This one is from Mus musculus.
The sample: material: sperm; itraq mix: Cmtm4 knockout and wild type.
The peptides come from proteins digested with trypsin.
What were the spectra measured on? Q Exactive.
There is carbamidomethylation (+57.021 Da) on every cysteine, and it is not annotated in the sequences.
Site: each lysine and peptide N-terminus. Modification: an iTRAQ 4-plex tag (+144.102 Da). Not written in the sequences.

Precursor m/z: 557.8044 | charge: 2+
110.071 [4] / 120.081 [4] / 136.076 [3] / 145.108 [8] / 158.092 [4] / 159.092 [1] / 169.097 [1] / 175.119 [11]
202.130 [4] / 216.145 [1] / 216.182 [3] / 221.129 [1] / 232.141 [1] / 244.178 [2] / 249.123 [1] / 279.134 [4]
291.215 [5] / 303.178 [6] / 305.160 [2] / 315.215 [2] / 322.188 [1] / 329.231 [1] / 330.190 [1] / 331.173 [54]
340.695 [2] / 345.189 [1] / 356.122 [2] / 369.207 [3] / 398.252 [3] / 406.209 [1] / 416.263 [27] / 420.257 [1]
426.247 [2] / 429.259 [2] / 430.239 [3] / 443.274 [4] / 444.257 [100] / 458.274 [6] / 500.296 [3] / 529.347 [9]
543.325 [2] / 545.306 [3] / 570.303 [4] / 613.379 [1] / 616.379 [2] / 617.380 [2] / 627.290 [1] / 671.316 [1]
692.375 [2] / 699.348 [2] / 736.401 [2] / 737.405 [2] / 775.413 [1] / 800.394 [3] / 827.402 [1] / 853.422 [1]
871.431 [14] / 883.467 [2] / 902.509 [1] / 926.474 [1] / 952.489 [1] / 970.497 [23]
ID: VATEFTFR
Conf.: 0.99
Modifications: only the fixed ones
Theoretical neutral mass: 1113.5940 Da
Matched intensity: 27%
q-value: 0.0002
Protein match: Tektin-2 (Tekt2, Q922G7)
Taxon: Mus musculus
Measured neutral mass: 1113.594 Da
Matched peaks:
175.119,y1
322.188,y2
570.303,y4
699.348,y5
800.394,y6
871.431,y7
244.178,b1
315.215,b2
416.263,b3
545.306,b4
692.375,b5
158.092,y1-NH3
305.160,y2-NH3
406.209,y3-NH3
853.422,y7-H2O
398.252,b3-H2O
775.413,b6-H2O
216.182,a1
120.081,immonium F
145.108,intact tag